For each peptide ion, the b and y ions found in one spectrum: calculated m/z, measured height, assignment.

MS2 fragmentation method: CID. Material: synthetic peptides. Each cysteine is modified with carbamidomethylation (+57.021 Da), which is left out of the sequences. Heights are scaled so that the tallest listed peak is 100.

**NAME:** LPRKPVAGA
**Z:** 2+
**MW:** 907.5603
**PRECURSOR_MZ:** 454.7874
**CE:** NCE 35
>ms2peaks
147.076[7] = y2, 211.144[3] = b2, 218.114[12] = y3, 296.700[3] = b5(2+), 317.182[2] = y4, 346.234[30] = b6(2+), 349.719[10] = y7(2+), 367.245[46] = b3, 381.753[100] = b7(2+), 398.245[71] = y8(2+),
410.264[66] = b8(2+), 414.235[13] = y5, 495.340[17] = b4, 542.330[8] = y6, 592.393[2] = b5, 691.461[56] = b6, 698.431[7] = y7, 762.498[6] = b7, 795.484[6] = y8

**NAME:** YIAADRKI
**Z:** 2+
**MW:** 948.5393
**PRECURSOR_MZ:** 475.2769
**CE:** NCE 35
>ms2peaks
277.155[25] = b2, 337.203[23] = y6(2+), 348.192[7] = b3, 393.745[9] = y7(2+), 409.730[3] = b7(2+), 416.298[19] = y3, 419.229[22] = b4, 531.325[8] = y4, 534.256[9] = b5, 602.362[16] = y5,
673.399[100] = y6, 690.357[1] = b6, 786.483[1] = y7, 818.452[1] = b7

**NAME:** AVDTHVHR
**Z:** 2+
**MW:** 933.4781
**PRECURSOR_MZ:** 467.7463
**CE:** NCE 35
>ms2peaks
171.113[16] = b2, 175.119[38] = y1, 262.627[2] = b5(2+), 274.656[19] = y4(2+), 286.140[12] = b3, 312.178[59] = y2, 325.180[79] = y5(2+), 380.690[1] = b7(2+), 382.694[100] = y6(2+), 387.187[10] = b4,
411.246[59] = y3, 432.228[26] = y7(2+), 524.246[23] = b5, 548.305[40] = y4, 623.315[36] = b6, 649.353[26] = y5, 760.374[32] = b7, 764.380[67] = y6

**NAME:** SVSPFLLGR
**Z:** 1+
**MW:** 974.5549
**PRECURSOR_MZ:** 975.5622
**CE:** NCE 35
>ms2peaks
345.224[2] = y3, 371.193[4] = b4, 458.309[16] = y4, 518.261[15] = b5, 605.377[4] = y5, 631.345[22] = b6, 702.430[100] = y6, 744.429[19] = b7, 789.462[31] = y7, 801.451[8] = b8,
888.530[12] = y8

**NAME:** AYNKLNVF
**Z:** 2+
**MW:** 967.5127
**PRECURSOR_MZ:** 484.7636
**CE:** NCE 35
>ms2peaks
166.086[41] = y1, 235.108[21] = b2, 239.126[1] = b4(2+), 265.155[14] = y2, 349.151[4] = b3, 352.690[3] = b6(2+), 379.198[8] = y3, 402.224[34] = b7(2+), 449.245[6] = y7(2+), 477.246[12] = b4,
492.282[2] = y4, 590.330[6] = b5, 620.377[9] = y5, 704.373[24] = b6, 734.420[68] = y6, 803.441[100] = b7

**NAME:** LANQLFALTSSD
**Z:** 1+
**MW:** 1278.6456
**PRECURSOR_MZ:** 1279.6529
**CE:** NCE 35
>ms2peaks
409.157[2] = y4, 427.230[2] = b4, 522.241[2] = y5, 540.314[9] = b5, 593.278[3] = y6, 687.382[23] = b6, 740.346[25] = y7, 758.420[36] = b7, 853.430[23] = y8, 871.504[100] = b8,
972.551[62] = b9, 981.489[6] = y9, 1059.583[36] = b10, 1095.532[10] = y10, 1146.615[29] = b11, 1166.569[2] = y11

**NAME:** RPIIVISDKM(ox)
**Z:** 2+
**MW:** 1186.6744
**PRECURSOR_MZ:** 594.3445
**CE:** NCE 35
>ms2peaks
254.161[4] = b2, 294.148[25] = y2, 367.245[4] = b3, 409.175[8] = y3, 480.329[38] = b4, 496.207[29] = y4, 511.821[12] = b9(2+), 516.294[4] = y9(2+), 579.398[48] = b5, 609.291[10] = y5,
692.482[83] = b6, 708.360[8] = y6, 779.514[35] = b7, 821.444[4] = y7, 894.541[100] = b8, 934.528[2] = y8, 1022.636[54] = b9, 1031.581[8] = y9

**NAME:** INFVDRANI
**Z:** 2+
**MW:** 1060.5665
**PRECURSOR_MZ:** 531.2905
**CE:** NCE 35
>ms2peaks
228.134[36] = b2, 246.145[5] = y2, 375.203[32] = b3, 408.722[5] = b7(2+), 417.727[14] = y7(2+), 465.743[45] = b8(2+), 473.283[14] = y4, 474.271[36] = b4, 588.310[50] = y5, 589.298[18] = b5,
687.378[64] = y6, 745.399[9] = b6, 816.436[18] = b7, 834.447[100] = y7, 930.479[9] = b8, 948.490[14] = y8